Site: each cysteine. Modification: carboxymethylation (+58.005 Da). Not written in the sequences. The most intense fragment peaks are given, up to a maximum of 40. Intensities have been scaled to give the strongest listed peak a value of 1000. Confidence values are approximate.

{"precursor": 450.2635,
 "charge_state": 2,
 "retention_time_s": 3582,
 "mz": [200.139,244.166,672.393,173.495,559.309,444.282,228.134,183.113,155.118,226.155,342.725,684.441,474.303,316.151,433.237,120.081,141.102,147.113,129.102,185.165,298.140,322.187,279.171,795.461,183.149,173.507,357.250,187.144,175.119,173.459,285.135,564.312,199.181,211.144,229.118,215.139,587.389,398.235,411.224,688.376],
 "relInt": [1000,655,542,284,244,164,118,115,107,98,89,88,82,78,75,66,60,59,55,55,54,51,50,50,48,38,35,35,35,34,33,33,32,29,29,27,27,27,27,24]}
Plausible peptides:
* NIIDSLPK	secure, 99%
Mods: none | Calculated monoisotopic mass: 898.5124 Da | Precursor mass error: +0.1 ppm | Share of listed intensity explained: 67% | Cleavages seen: 6 of 7 | Stretches of unproven order: N1-I2
Assignments:
- y1, 147.113
- y2, 244.166
- y3, 357.250
- y4, 444.282
- y5, 559.309
- y6, 672.393
- b2, 228.134
- y1-18, 129.102
- y2-18, 226.155
- a2, 200.139
- int. LP-28, 183.149
- int. LP, 211.144
- int. ID, 229.118
- int. IDS-18, 298.140
- int. IDS, 316.151

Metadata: The sample under study is from Sus scrofa. The study compares the proteomes of decellularized extracellular matrix (dECM) biomaterials from two porcine tissue sources. Native vocal fold tissue, vocal fold dECM, and a commercial small intestinal submucosa dECM were each analysed in six runs. Protein digestion was performed with trypsin. The data come from Orbitrap Fusion.